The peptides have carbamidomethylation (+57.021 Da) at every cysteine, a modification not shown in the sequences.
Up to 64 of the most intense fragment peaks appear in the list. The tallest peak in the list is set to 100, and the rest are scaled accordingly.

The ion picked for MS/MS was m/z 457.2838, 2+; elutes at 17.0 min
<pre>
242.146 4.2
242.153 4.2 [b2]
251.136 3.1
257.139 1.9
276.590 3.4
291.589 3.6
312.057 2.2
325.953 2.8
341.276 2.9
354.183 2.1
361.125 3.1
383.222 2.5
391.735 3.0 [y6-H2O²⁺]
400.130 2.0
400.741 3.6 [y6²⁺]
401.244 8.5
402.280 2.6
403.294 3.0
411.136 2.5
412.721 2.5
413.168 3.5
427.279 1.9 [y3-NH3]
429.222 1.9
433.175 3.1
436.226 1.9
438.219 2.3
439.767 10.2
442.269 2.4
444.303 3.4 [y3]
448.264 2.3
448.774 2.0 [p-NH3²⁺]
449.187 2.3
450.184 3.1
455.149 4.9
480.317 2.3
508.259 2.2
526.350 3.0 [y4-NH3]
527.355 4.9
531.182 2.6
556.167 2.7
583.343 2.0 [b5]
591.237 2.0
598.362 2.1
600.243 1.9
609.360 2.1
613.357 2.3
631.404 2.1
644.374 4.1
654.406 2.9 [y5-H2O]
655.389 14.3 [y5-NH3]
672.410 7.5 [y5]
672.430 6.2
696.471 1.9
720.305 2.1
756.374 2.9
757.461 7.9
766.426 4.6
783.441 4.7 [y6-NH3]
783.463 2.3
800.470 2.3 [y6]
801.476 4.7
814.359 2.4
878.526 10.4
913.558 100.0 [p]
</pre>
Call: IQEVIRR
Certainty: high, 95%
Modifications: none | Theoretical neutral mass: 912.5505 Da | Precursor error: +2.8 ppm | Backbone bonds with an ion: 4 of 6 | Protein: Ribonuclease E (rne, A0A0H3CAR6) | Organism: Caulobacter vibrioides | Residues whose order the peaks leave open: E3-V4

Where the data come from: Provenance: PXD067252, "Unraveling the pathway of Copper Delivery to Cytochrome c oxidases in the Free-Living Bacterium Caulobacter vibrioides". Taxon: Caulobacter vibrioides NA1000. Proteins were subjected to digestion with trypsin. Spectra from timsTOF Pro.